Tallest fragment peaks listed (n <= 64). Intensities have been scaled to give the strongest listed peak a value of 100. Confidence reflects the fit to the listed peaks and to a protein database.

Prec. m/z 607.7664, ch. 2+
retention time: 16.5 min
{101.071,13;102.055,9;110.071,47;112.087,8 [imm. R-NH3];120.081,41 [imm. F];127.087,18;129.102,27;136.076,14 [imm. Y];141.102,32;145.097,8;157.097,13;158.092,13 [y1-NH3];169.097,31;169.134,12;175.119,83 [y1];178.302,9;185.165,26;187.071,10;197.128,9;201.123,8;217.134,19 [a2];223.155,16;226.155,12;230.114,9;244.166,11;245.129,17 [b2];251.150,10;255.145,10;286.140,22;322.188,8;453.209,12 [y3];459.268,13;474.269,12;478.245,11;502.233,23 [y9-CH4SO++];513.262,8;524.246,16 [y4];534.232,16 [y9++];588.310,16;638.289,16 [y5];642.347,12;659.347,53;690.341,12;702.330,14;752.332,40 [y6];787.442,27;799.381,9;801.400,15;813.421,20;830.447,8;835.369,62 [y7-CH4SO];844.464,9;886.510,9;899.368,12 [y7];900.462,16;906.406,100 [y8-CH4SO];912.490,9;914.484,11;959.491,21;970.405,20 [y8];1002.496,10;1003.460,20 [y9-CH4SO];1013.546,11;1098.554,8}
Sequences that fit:
* FPAM[Oxidation]NNAYDR (99%)
PTMs: oxidation on M4
Molecular formula: C52H75N15O17S
Calculated mass: 1213.5186 Da
Precursor mass error: -0.3 ppm
Share of listed intensity explained: 43%
Bonds covered: 8 of 9
Protein's organism: Scylla paramamosain
Precursor neutral mass: 1213.518 Da

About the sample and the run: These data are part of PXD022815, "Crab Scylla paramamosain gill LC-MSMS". Sample origin: Scylla paramamosain. Digestion was done with trypsin. Instrument = Orbitrap Fusion Lumos; fragmentation = HCD.